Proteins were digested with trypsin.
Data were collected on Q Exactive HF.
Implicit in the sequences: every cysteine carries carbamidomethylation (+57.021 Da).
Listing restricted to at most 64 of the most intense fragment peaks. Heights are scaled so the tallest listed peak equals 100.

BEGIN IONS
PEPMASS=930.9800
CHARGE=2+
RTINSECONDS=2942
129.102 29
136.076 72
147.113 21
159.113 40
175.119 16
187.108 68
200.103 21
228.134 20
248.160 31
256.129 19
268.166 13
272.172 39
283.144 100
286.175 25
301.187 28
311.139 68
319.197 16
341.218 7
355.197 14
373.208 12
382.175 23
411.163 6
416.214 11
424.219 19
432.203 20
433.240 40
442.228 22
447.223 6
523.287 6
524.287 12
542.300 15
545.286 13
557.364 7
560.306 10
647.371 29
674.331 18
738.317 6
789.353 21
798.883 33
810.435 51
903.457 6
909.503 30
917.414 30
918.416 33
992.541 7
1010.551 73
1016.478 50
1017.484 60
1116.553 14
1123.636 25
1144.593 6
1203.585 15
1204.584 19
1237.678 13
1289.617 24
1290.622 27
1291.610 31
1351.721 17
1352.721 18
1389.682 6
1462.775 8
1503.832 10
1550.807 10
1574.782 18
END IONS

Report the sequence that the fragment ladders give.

The precursor ion at m/z 930.9800 carries charge 2+, so its neutral mass is 1859.945 Da.

From the C-terminus, the y series, with water plus one proton (19.018) as its origin:
y1 147.113: +128.095 = K
y2 248.160: +101.047 = T
y3 319.197: +71.037 = A
y4 433.240: +114.043 = N
y6 647.371: +214.131 = a gap that fits L/I + T (order open)
y7 810.435: +163.064 = Y
y8 909.503: +99.068 = V
y9 1010.551: +101.048 = T
y10 1123.636: +113.085 = L/I
y11 1237.678: +114.042 = N
y12 1351.721: +114.043 = N
y14 1550.807: +199.086 = a gap that fits A + Q (order open)
From the last y ion to the whole peptide (MH+): 310.15 = a gap that fits F + Y (order open)

b ladder, read from the N-terminal end, beginning with a proton (1.007):
b2 311.139: +310.132 = a gap that fits F + Y (order open)
b3 382.175: +71.036 = A
b(n) 738.317: +356.142 = an unassigned stretch

Joining the ladders at b 382.175 and y 1351.721: 128.06 = Q

That gives <310.132>AQNNLTVY<214.131>NATK; these steps do not settle the rest. Read L as L or I.

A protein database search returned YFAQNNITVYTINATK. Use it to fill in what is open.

YF accounts for the 310.132 gap (calc. 310.132).
TI accounts for the 214.131 gap (calc. 214.132).
Calculated mass 1859.942 Da; observed 1859.945 Da.

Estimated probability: 0.99
Fragment annotation:
147.11 y1
248.16 y2
319.20 y3
433.24 y4
647.37 y6
810.44 y7
909.50 y8
1010.55 y9
1123.64 y10
1237.68 y11
1351.72 y12
1550.81 y14
311.14 b2
382.18 b3
738.32 b6
129.10 y1-H2O
301.19 y3-H2O
416.21 y4-NH3
992.54 y9-H2O
283.14 a2
200.10 int(AQ)
228.13 int(NI)
136.08 imm(Y)
1352.72 y12 isotope